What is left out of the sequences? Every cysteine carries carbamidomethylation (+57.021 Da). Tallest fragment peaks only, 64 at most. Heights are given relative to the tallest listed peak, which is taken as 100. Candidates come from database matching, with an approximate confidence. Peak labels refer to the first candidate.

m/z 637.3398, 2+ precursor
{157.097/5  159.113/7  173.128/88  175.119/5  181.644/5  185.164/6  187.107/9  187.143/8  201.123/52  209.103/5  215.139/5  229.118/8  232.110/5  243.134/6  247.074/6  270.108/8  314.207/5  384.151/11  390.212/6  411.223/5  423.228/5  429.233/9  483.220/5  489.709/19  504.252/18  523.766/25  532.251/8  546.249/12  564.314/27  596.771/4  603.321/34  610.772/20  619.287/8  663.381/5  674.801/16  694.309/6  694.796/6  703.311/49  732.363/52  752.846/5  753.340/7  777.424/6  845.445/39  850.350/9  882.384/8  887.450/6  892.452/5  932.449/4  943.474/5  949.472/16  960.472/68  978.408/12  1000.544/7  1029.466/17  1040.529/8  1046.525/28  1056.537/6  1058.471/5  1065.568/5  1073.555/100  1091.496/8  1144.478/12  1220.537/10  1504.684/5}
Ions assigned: y1 (175.119) | y3 (390.212) | y4 (504.252) | y5 (603.321) | y6 (732.363) | y7 (845.445) | y7²⁺ (423.228) | y8 (960.472) | y9 (1073.555) | b2 (201.123) | b3 (314.207) | b4 (429.233) | y9-NH3 (1056.537) | b4-H2O (411.223) | a2 (173.128) | internal-LE-CO (215.139) | internal-LD (229.118) | internal-LE (243.134)
Proposed peptide: TVLDLEVNNTR
Certainty: near certain
Other contenders: none
PTMs: none | Mass error: -1.8 ppm | Explained intensity: 52% | Protein match: Phospholipid-transporting ATPase DNF2 (DNF2, Q12675) | Observed mass: 1272.665 Da | Order taken from the database: T1-V2, N9-T10

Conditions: Source organism: Saccharomyces cerevisiae. Sample details: strain: BY4741; material: isolated vacuoles; genotype: vps35 deletion; time: stationary phase. Protease used: trypsin. Precursors were fragmented using HCD; instrument: Orbitrap Eclipse.